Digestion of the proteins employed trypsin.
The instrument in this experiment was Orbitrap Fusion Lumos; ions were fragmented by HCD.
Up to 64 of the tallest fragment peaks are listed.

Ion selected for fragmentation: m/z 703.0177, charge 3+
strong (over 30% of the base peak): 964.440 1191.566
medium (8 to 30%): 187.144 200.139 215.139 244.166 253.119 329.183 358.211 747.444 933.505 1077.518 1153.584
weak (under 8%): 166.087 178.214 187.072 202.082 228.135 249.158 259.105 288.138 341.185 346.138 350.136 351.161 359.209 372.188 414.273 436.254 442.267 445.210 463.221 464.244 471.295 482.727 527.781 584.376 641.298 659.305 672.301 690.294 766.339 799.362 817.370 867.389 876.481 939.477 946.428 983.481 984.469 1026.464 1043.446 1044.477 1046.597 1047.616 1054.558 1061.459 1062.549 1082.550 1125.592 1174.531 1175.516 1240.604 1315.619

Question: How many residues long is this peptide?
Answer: A total of 19 residues.

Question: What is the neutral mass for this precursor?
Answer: Computed: 2106.031 Da. Method: (m/z − 1.00728) × 3.

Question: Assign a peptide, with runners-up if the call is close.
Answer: NSGITWGEDTLGEYLINPK - very high, 99%

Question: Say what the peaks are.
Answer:
* 244.166 = y2
* 358.211 = y3
* 471.295 = y4
* 584.376 = y5
* 747.444 = y6
* 876.481 = y7
* 933.505 = y8
* 1046.597 = y9
* 202.082 = b2
* 259.105 = b3
* 372.188 = b4
* 659.305 = b6
* 1061.459 = b10
* 1174.531 = b11
* 341.185 = y3-NH3
* 641.298 = b6-H2O
* 1043.446 = b10-H2O

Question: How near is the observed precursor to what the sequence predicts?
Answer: The computed m/z is 703.0163; the error is therefore +2.0 ppm.

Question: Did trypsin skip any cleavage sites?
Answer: The peptide contains none.

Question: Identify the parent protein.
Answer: Uncharacterized protein (I4F81_006421, A0ACC3C139, Pyropia yezoensis), residues 243 to 261.